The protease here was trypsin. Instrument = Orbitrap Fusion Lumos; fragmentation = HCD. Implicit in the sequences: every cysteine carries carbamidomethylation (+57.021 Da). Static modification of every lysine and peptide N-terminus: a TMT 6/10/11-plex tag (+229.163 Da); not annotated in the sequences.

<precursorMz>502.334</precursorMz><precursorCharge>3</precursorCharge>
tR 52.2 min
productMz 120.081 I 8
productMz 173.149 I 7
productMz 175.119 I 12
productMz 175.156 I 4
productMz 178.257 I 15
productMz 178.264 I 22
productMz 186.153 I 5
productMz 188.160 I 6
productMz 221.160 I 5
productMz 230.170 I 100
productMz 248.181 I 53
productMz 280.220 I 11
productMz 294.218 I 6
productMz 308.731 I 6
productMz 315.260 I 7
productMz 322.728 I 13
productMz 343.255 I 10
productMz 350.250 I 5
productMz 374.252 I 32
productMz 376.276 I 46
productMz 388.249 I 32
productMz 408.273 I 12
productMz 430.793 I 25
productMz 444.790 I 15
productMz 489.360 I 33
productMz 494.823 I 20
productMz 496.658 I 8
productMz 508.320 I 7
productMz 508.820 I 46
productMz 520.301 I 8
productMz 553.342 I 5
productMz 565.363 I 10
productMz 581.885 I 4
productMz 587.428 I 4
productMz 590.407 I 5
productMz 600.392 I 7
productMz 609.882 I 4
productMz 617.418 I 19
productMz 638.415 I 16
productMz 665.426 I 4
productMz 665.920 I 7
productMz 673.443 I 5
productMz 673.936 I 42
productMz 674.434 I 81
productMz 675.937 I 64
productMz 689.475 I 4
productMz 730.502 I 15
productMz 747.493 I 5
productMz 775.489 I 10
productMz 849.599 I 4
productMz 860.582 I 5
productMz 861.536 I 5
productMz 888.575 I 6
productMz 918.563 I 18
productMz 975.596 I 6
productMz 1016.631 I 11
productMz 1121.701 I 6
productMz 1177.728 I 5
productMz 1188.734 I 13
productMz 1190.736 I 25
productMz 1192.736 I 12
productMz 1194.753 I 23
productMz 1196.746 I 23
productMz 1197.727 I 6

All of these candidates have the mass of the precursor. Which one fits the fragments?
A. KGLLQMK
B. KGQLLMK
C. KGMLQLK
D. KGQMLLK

Select C (KGMLQLK).

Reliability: 99%
Interpreted peaks: 230.170 [whole tag], 294.218 [b1 2+], 322.728 [b2 2+], 376.276 [y1], 388.249 [b3 2+], 444.790 [b4 2+], 489.360 [y2], 496.658 [prec-NH3 3+], 508.820 [b5 2+], 565.363 [b6 2+], 587.428 [b1], 600.392 [y3-NH3], 617.418 [y3], 730.502 [y4], 747.493 [a3], 775.489 [b3], 860.582 [a4], 861.536 [y5], 888.575 [b4], 918.563 [y6], 1016.631 [b5]